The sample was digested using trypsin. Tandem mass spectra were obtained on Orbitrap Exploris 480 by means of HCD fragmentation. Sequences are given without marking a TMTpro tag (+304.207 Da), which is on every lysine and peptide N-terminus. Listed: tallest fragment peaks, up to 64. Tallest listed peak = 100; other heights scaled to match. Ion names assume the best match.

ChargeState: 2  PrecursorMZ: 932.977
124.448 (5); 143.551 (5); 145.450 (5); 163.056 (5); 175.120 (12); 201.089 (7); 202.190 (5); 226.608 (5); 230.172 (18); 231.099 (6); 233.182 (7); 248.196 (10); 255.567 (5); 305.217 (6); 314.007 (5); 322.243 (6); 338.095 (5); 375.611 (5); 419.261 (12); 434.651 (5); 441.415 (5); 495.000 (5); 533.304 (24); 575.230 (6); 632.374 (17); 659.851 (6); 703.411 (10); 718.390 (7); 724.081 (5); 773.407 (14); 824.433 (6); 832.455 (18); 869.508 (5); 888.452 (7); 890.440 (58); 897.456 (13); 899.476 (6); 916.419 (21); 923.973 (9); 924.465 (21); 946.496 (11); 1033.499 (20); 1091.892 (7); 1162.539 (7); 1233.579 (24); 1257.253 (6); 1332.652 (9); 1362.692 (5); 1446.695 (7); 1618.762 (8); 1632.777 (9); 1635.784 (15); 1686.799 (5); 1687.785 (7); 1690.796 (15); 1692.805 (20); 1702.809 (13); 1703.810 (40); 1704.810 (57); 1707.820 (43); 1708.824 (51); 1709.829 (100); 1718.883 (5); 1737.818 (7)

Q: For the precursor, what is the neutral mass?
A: Using (m/z − 1.00728) × 2, the mass is 1863.939 Da.

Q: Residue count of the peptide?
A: 14 amino acid residues.

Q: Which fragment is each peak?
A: 201.089 -> y2-H2O | 305.217 -> whole tag | 419.261 -> b1 | 533.304 -> b2 | 632.374 -> b3 | 703.411 -> b4 | 773.407 -> b11(2+) | 832.455 -> b5 | 888.452 -> b13(2+) | 923.973 -> prec-H2O(2+) | 924.465 -> prec-NH3(2+) | 946.496 -> b6 | 1033.499 -> y9 | 1162.539 -> y10 | 1233.579 -> y11 | 1332.652 -> y12 | 1446.695 -> y13

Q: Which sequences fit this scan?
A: {"NNVAENQSRVETEA": 0.99}

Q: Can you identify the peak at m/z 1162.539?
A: The peak at m/z 1162.539 is y10: the last 10 residues (ENQSRVETEA), charge 1+.

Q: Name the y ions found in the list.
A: y9, y10, y11, y12 and y13.

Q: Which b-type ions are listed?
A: b1, b2, b3, b4, b5, b6, b11 and b13.

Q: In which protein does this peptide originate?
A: Peptidyl-prolyl cis-trans isomerase FKBP4 (Fkbp4, P30416), residues 445 to 458.